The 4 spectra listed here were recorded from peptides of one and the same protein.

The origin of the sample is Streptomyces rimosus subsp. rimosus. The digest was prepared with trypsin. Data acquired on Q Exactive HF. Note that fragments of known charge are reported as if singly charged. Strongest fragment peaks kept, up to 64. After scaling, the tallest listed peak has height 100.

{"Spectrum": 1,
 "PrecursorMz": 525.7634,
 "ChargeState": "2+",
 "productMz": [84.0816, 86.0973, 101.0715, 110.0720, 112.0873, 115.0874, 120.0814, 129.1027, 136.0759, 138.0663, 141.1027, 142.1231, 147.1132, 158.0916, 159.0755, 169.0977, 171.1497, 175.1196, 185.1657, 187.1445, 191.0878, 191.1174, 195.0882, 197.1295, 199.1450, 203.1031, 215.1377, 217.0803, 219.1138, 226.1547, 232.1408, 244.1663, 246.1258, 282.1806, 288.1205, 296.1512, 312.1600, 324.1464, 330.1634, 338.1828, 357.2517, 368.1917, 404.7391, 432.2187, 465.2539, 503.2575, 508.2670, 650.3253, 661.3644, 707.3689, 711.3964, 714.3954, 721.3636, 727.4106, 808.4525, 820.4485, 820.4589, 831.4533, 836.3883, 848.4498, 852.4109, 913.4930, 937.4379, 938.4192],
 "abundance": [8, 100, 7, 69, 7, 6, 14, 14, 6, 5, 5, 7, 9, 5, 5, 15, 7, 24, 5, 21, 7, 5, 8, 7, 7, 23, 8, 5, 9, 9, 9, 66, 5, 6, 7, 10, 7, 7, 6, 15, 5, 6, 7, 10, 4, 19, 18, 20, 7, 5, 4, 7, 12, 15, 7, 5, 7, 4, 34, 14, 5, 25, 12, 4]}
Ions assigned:
- y1, 175.12
- y2, 232.14
- y4, 432.22
- y5, 503.26
- y6, 650.33
- y7, 721.36
- y8, 836.39
- y9, 937.44
- b2, 215.14
- b3, 330.16
- y1-NH3, 158.09
- b2-H2O, 197.13
- a2, 187.14
- internal TDA, 288.12
- Imm-L/I, 86.10
- Imm-R-NH3, 112.09
- Imm-F, 120.08
What it could be:
#1 ITDAFAAEGR (firm, 99%)

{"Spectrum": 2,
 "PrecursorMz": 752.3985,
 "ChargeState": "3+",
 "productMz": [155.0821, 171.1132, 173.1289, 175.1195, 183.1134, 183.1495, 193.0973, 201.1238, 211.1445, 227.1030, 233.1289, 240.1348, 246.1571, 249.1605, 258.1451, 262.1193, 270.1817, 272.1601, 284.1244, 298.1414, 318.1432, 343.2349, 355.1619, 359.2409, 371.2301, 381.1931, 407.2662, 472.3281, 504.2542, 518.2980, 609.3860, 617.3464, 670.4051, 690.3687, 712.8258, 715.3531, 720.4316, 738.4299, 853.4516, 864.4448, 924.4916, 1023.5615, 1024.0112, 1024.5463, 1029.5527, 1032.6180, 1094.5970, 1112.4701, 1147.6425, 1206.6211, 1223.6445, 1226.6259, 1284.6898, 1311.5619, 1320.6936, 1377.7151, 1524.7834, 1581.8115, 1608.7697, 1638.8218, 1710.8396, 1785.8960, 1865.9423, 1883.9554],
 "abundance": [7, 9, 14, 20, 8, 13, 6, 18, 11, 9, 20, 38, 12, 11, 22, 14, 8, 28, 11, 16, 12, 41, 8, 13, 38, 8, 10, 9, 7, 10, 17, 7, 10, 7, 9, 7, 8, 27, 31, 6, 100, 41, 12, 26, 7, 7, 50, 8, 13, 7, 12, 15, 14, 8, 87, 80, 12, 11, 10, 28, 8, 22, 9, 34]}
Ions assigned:
- y1, 175.12
- y2, 246.16
- y3, 359.24
- y4, 472.33
- y5, 609.39
- y6, 738.43
- y7, 853.45
- y8, 924.49
- y9, 1023.56
- y10, 1094.60
- y11, 1223.64
- y12, 1320.69
- y13, 1377.72
- y14, 1524.78
- y15, 1581.81
- y16, 1638.82
- y17, 1785.90
- b2, 201.12
- b3, 258.15
- b4, 371.23
- y11-NH3, 1206.62
- b2-H2O, 183.11
- b3-H2O, 240.13
- a2, 173.13
- a4, 343.23
- internal GP, 155.08
- internal GL, 171.11
- internal PE, 227.10
- internal FGG, 262.12
- internal GLV, 270.18
- internal TGL, 272.16
- internal GPE, 284.12
- internal PEA, 298.14
- internal GPEA, 355.16
What it could be:
#1 VTGLVFGGFGPEAVADEHLLAR (firm, 99%)

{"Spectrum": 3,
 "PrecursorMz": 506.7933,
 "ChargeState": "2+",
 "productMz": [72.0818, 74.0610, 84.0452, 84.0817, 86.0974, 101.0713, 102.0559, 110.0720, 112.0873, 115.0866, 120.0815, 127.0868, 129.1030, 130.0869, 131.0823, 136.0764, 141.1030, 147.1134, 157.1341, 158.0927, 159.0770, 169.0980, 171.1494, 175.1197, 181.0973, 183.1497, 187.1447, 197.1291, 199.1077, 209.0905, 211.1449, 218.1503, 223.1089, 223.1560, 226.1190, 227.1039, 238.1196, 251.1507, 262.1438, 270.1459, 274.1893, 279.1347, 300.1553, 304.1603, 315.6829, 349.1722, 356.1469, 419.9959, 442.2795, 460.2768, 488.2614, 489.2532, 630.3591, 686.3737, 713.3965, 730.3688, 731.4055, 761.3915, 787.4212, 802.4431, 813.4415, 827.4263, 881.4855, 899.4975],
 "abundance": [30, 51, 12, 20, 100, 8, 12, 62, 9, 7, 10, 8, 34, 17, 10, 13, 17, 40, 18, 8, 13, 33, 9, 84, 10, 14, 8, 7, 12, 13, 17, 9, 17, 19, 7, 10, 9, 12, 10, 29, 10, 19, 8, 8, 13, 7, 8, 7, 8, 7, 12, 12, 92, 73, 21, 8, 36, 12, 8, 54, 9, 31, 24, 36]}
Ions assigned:
- y1, 175.12
- y2, 274.19
- y6, 630.36
- y6++, 315.68
- y7, 731.41
- y8, 802.44
- y9, 899.50
- b2, 211.14
- y1-NH3, 158.09
- y7-H2O, 713.40
- y9-H2O, 881.49
- a2, 183.15
- internal PAT, 270.15
- internal TPT, 300.16
- Imm-V, 72.08
- Imm-T, 74.06
- Imm-L/I, 86.10
- Imm-R-NH3, 112.09
What it could be:
#1 LPATPTSAVR (firm, 99%)

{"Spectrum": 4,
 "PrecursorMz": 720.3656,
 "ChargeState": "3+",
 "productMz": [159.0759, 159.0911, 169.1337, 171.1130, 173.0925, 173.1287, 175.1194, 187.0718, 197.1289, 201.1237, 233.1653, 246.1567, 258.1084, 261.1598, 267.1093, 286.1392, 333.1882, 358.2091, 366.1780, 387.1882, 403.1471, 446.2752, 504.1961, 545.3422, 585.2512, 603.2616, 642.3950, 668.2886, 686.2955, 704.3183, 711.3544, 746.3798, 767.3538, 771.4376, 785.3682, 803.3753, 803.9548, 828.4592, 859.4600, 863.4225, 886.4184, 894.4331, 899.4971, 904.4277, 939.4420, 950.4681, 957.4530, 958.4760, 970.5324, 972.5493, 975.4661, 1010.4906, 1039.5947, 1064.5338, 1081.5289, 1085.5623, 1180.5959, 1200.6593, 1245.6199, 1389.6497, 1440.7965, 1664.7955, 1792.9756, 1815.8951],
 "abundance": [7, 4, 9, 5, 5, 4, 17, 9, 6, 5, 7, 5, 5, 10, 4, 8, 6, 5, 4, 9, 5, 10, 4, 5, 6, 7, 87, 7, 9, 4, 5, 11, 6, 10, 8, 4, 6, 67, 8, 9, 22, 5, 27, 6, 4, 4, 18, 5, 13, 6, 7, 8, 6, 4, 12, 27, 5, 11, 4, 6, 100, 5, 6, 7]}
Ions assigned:
- y1, 175.12
- y2, 246.16
- y3, 333.19
- y4, 446.28
- y5, 545.34
- y6, 642.40
- y7, 771.44
- y8, 828.46
- y9, 899.50
- y10, 970.53
- y11, 1085.56
- b2, 159.08
- b4, 403.15
- b5, 504.20
- b6, 603.26
- b7, 704.32
- b8, 803.38
- b9, 904.43
- b10, 975.47
- b6-H2O, 585.25
- b7-H2O, 686.30
- b8-H2O, 785.37
- b9-H2O, 886.42
- b10-H2O, 957.45
- internal PV-CO, 169.13
- internal AV, 171.11
- internal TA, 173.09
- internal TV-CO, 173.13
- internal GE, 187.07
- internal PV, 197.13
- internal TV, 201.12
- internal DAA, 258.11
- internal AVD, 286.14
- internal TAVD, 387.19
What it could be:
#1 TGEDTVTVTAVDAAGEPVLSAR (firm, 99%)

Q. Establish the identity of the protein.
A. Phenolphthiocerol synthesis polyketide synthase type I Pks15/1 (SRIMR7_01755, A0ABY3YSW9).